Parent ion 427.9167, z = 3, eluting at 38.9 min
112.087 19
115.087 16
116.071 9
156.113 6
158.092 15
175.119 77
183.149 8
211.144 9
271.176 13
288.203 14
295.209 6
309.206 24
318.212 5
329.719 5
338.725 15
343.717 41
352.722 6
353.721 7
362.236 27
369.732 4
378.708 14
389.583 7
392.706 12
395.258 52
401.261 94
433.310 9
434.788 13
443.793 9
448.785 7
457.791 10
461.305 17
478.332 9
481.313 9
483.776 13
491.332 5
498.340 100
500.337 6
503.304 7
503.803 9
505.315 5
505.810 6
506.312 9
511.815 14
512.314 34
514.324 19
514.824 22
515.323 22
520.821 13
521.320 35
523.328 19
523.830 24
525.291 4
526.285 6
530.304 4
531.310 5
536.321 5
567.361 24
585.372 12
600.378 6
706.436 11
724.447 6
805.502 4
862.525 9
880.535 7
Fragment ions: 112.087 immonium R-NH3; 158.092 y1-NH3; 175.119 y1; 183.149 int PL-CO; 211.144 int PL; 271.176 y2-NH3; 288.203 y2; 309.206 b3++; 343.717 b4-H3PO4++; 362.236 b1; 392.706 b4++; 395.258 parent-H3PO4+++; 433.310 a2; 448.785 b6-H3PO4++; 461.305 b2; 481.313 y4-NH3; 498.340 y4; 567.361 y5-H3PO4; 600.378 b3-NH3
Peptide call: [TMTpro]-GVRS[Phospho]PLLR
Est. probability: 99%
Error: -0.6 ppm | Matched intensity: 46% | Bonds covered: 6 of 7 | Organism: Homo sapiens | Precursor neutral mass: 1280.728 Da | Specificity: one end was not made by the enzyme | Order not shown by the fragments: P5-L6

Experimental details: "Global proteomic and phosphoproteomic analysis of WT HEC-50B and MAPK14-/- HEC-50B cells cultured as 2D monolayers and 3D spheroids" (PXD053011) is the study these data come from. Species: Homo sapiens. Digestion was done with trypsin. The instrument in this experiment was Orbitrap Exploris 480; ions were fragmented by HCD.